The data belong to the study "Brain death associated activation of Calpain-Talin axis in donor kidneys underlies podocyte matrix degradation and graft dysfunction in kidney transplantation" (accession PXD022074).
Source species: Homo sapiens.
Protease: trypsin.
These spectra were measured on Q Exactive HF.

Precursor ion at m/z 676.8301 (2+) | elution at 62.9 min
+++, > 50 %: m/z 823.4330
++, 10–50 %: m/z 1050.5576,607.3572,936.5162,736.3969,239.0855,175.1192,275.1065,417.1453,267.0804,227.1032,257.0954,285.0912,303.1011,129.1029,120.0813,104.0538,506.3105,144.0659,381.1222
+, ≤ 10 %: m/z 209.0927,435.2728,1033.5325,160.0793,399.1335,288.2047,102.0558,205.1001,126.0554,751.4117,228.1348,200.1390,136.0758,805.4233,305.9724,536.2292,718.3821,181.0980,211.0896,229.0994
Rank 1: [Delta:H(2)C(2)]-EM[Oxidation]NLSETAFIR, probable
Modified residues: an acetaldehyde adduct on the N-terminus and oxidation on M2
Precursor error: +1.1 ppm
Explained intensity: 71%
Backbone bonds with an ion: 9 of 10
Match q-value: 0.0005
From protein: Phenazine biosynthesis-like domain-containing protein (PBLD, P30039)
Position in protein: 41-51
Organism: Homo sapiens
Identified fragments:
- 102.06: imm(E)
- 104.05: imm(M)
- 120.08: imm(F)
- 175.12: y1
- 200.14: int NL-28
- 228.13: int NL
- 275.11: a2
- 285.09: b2-18
- 288.20: y2
- 303.10: b2
- 399.13: b3-18
- 417.15: b3
- 435.27: y3
- 506.31: y4
- 607.36: y5
- 718.38: y6-18
- 736.40: y6
- 805.42: y7-18
- 823.43: y7
- 936.52: y8
- 1033.53: y9-17
- 1050.56: y9